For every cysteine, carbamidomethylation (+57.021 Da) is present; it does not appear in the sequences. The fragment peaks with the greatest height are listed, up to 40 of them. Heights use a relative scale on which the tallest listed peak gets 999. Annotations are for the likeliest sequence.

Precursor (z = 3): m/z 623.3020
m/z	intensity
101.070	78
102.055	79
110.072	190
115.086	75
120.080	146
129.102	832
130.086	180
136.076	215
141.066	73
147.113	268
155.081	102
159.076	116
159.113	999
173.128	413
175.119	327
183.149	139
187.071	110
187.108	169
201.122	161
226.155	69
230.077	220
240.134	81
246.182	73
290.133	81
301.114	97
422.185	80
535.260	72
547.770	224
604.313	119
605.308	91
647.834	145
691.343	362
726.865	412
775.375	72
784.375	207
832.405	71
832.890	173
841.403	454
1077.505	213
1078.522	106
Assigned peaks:
| m/z | ion |
|---|---|
| 175.119 | y1 +R |
| 422.185 | y3 +SC |
| 535.260 | y4 +I |
| 547.770 | y9^2+ |
| 604.313 | y10^2+ +I |
| 647.834 | y11^2+ +S |
| 691.343 | y12^2+ +S |
| 726.865 | y13^2+ +A |
| 784.375 | y14^2+ +D |
| 841.403 | y15^2+ +N |
| 187.108 | b2 +SV |
| 1077.505 | y9-NH3 |
| 775.375 | y14-H2O^2+ |
| 832.405 | y15-H2O^2+ |
| 832.890 | y15-NH3^2+ |
| 159.113 | a2 |
| 141.066 | internal-AS-H2O |
| 159.076 | internal-AS |
| 173.128 | internal-SI-CO |
| 187.071 | internal-DA |
| 201.122 | internal-SI |
| 230.077 | internal-ND |
| 301.114 | internal-NDA |
| 101.070 | imm. Q |
Best hit: SVNDASSISTSQRISCR, 99%
Error: -0.7 ppm; Intensity explained: 66%; Backbone bonds with an ion: 10 of 16

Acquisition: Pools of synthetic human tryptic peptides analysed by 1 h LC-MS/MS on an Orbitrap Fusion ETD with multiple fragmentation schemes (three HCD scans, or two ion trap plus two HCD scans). Experimental condition: run type: standard. Fragmentation method: HCD. The sample consists of synthetic peptides.